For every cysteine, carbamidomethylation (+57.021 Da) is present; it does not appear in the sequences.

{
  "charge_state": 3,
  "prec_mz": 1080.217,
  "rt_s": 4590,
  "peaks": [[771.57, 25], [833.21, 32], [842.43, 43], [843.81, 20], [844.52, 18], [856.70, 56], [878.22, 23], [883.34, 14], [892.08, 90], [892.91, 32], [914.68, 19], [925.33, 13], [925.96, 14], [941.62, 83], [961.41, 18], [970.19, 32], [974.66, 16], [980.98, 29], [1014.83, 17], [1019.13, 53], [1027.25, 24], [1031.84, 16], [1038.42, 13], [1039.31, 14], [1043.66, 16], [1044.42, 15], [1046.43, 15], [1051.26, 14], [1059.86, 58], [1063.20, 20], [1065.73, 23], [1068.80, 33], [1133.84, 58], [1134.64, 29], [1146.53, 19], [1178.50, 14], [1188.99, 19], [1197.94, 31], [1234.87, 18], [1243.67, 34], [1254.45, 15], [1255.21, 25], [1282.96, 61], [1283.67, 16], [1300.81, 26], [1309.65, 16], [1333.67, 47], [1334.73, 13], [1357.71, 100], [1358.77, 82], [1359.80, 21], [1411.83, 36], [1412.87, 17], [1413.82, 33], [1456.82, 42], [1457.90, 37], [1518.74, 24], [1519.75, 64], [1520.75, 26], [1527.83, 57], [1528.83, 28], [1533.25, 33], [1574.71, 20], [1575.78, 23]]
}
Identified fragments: no assignments
Hits: no reliable match
Neutral mass: 3237.629 Da

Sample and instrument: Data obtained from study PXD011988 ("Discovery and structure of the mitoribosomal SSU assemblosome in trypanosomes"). Organism(s): Trypanosoma brucei brucei TREU927. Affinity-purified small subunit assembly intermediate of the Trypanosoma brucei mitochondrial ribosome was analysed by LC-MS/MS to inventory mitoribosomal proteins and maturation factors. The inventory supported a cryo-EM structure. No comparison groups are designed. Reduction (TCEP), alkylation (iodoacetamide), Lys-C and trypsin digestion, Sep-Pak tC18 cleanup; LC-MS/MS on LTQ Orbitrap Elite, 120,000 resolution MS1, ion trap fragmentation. Recorded for this sample: strain: TREU927; material: affinity-purified mitoribosomal small subunit assembly intermediate. The digesting enzyme was trypsin. MS/MS acquired on LTQ Orbitrap Elite. Fragments were measured at unit resolution, so match them within 0.5 m/z.